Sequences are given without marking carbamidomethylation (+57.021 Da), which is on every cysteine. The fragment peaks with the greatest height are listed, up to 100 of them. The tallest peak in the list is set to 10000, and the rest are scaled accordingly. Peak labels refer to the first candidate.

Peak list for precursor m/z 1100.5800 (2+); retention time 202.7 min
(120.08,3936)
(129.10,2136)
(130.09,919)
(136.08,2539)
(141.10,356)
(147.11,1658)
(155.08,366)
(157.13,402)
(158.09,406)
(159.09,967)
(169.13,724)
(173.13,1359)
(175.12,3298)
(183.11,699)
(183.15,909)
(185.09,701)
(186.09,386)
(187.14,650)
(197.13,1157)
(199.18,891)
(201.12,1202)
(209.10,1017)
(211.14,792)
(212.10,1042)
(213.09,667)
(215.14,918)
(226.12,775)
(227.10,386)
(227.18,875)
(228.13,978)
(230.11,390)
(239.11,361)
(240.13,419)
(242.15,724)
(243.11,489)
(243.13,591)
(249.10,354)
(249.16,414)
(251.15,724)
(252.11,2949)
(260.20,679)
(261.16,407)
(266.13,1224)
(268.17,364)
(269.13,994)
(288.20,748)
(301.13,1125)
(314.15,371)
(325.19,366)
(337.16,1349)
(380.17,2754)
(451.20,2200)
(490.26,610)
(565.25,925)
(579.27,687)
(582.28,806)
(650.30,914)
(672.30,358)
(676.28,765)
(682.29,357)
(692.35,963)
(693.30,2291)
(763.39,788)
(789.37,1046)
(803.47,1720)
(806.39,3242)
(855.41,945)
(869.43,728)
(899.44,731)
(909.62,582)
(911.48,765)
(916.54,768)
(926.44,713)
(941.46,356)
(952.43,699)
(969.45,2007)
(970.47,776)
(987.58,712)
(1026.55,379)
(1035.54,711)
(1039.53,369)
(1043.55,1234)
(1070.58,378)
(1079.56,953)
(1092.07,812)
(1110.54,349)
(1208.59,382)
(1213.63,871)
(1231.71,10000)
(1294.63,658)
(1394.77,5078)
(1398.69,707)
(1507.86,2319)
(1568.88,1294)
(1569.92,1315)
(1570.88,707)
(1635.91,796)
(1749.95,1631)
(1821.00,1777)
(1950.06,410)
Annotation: 175.12 -> y1+ | 490.26 -> y4+ | 803.47 -> y7+ | 916.54 -> y8+ | 987.58 -> y9+ | 1231.71 -> y11+ | 1394.77 -> y12+ | 1507.86 -> y13+ | 1635.91 -> y14+ | 1749.95 -> y15+ | 1821.00 -> y16+ | 1043.55 -> y18++ | 252.11 -> b2+ | 380.17 -> b3+ | 451.20 -> b4+ | 565.25 -> b5+ | 693.30 -> b6+ | 806.39 -> b7+ | 969.45 -> b8+ | 158.09 -> y1-NH3+ | 676.28 -> b6-NH3+ | 789.37 -> b7-NH3+ | 952.43 -> b8-NH3+ | 911.48 -> b16-H2O++ | 941.46 -> a8+ | 1092.07 -> parent-NH3++ | 173.13 -> int IS-CO | 183.11 -> int IS-H2O | 186.09 -> int AN | 199.18 -> int LI-CO | 201.12 -> int IS | 215.14 -> int IE-CO | 227.18 -> int LI | 242.15 -> int QL | 243.11 -> int NQ | 243.13 -> int IE | 266.13 -> int HQ | 314.15 -> int QAN | 337.16 -> int HQA | 120.08 -> imm F | 136.08 -> imm Y
Peptide candidates:
1) [+43.0058]-AHQANQLYPFAISLIESVR (prob. 0.99)
Modified residues: carbamylation on the N-terminus
Explained intensity: 62%
Bonds covered: 13 of 18
Species: Homo sapiens

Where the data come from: Organism of origin: Homo sapiens. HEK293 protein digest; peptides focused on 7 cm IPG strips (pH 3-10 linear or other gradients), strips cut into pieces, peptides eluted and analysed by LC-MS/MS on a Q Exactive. Conditions of this sample: run type: fraction series; strain: HEK293; material: cells; dose: 250 µg peptide; fraction: 04. The peptides result from digestion with trypsin. How were the ions fragmented? By HCD.